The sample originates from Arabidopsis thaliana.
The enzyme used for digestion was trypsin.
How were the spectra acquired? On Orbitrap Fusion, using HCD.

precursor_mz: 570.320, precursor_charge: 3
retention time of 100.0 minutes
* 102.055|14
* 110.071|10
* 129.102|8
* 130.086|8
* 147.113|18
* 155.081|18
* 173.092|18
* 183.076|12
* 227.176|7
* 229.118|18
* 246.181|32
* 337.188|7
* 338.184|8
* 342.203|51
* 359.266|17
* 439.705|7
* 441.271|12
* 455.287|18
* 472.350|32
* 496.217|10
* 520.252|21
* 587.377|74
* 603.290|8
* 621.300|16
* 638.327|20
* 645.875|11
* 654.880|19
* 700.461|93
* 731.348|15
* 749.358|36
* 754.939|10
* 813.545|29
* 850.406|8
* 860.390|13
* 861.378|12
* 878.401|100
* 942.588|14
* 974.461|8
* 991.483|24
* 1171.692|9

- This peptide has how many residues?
  The peptide is 15 residues long.

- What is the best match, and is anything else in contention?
  EATVHTQELLDLLVK (secure, 99%)

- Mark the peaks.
  y1+ at 147.113, y2+ at 246.181, y3+ at 359.266, y4+ at 472.350, y5+ at 587.377, y6+ at 700.461, y7+ at 813.545, y8+ at 942.588, y10+ at 1171.692, y11++ at 654.880, y13++ at 754.939, y1-H2O+ at 129.102, y1-NH3+ at 130.086, y11-H2O++ at 645.875, b2-H2O+ at 183.076, b5-H2O+ at 520.252, b6-H2O+ at 621.300, b7-H2O+ at 749.358, b8-H2O+ at 878.401, b8-H2O++ at 439.705, b9-H2O+ at 991.483, a1+ at 102.055, a2+ at 173.092, int. LL at 227.176, int. LD at 229.118, int. TVH at 338.184, int. LLD at 342.203, int. DLLV at 441.271, int. LLDL at 455.287, int. HTQE at 496.217, imm. H at 110.071